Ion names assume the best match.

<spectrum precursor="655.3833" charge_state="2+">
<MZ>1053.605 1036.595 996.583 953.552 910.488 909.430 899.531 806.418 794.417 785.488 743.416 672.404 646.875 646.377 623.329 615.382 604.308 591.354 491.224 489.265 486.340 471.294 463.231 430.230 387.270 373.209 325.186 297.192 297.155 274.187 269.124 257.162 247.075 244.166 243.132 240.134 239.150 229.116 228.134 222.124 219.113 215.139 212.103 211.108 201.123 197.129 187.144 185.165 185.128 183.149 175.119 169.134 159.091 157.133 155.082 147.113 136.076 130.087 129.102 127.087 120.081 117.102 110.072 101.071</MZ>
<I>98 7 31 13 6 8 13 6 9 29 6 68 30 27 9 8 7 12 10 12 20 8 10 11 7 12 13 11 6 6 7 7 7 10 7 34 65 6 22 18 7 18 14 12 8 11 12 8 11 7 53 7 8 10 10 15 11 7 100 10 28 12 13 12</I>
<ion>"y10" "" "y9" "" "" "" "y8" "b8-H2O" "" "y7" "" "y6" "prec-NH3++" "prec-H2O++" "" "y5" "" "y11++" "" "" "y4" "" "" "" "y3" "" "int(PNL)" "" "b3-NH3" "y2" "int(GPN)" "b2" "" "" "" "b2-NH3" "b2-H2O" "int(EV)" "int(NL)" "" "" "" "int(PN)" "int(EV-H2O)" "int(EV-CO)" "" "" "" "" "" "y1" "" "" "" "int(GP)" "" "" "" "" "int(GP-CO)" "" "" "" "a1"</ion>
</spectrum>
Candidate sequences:
- QKGPNLGEVLVR, 99%
Modified residues: none | Theoretical neutral mass: 1308.7514 Da | Precursor error: +0.5 ppm | Explained intensity: 58% | Bonds covered: 11 of 11 | Protein: Large ribosomal subunit protein uL4m (yml6, V5IMN1) | Neutral mass: 1308.752 Da

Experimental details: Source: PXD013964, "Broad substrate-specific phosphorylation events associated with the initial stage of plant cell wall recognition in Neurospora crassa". The biological source of the sample is Neurospora crassa. Experimental condition: strain: FGSC 2489; genotype: wild type; medium: Vogel's salts, pre-grown on 2% sucrose; treatment: glucomannodextrins; dose: 2 mM; time: 2 minute. Cleaved with trypsin. Acquired on Q Exactive.